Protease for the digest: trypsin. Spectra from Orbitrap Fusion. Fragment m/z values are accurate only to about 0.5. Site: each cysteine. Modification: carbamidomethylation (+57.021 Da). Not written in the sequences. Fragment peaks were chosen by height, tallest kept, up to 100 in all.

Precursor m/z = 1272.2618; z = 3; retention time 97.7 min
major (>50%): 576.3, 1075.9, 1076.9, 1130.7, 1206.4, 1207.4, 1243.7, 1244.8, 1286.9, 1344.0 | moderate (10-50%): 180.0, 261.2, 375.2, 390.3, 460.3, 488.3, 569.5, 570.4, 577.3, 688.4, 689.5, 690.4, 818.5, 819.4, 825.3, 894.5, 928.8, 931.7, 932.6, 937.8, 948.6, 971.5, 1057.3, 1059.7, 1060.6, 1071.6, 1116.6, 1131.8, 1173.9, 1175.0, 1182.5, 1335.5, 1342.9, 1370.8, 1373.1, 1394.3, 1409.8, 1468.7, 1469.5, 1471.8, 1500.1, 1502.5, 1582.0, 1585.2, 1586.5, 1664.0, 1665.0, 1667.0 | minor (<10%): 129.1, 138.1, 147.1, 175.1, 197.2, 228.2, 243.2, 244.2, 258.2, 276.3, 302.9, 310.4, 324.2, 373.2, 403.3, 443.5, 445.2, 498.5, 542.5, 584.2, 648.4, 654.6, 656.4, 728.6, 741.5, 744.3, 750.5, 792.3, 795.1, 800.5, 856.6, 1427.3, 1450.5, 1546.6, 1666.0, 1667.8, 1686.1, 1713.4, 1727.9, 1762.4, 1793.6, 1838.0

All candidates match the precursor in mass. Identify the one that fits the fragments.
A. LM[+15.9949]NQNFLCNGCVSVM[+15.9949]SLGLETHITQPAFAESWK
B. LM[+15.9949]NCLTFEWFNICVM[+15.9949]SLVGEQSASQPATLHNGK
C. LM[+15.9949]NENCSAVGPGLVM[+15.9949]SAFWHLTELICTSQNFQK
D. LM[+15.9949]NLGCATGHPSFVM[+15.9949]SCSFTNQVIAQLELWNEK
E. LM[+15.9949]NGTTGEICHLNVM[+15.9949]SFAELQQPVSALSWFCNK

LM[+15.9949]NLGCATGHPSFVM[+15.9949]SCSFTNQVIAQLELWNEK (D).

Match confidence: 0.99
Assigned peaks:
| m/z | ion |
|---|---|
| 147.1 | y1 |
| 243.2 | b2-H2O |
| 258.2 | y2-H2O |
| 261.2 | b2 |
| 276.3 | y2 |
| 373.2 | y3-NH3 |
| 375.2 | b3 |
| 390.3 | y3 |
| 488.3 | b4 |
| 576.3 | y4 |
| 577.3 | y4 M+1 |
| 688.4 | b6-NH3 |
| 689.5 | y5 |
| 800.5 | y6-H2O |
| 818.5 | y6 |
| 819.4 | y6 M+1 |
| 931.7 | y7 |
| 932.6 | y7 M+1 |
| 948.6 | b17++ |
| 1059.7 | y8 |
| 1060.6 | y8 M+1 |
| 1071.6 | b10 |
| 1130.7 | y9 |
| 1131.8 | y9 M+1 |
| 1243.7 | y10 |
| 1244.8 | y10 M+1 |
| 1286.9 | b23++ |
| 1342.9 | y11 |
| 1373.1 | y23++ |
| 1686.1 | y14 |
| 1713.4 | b30++ |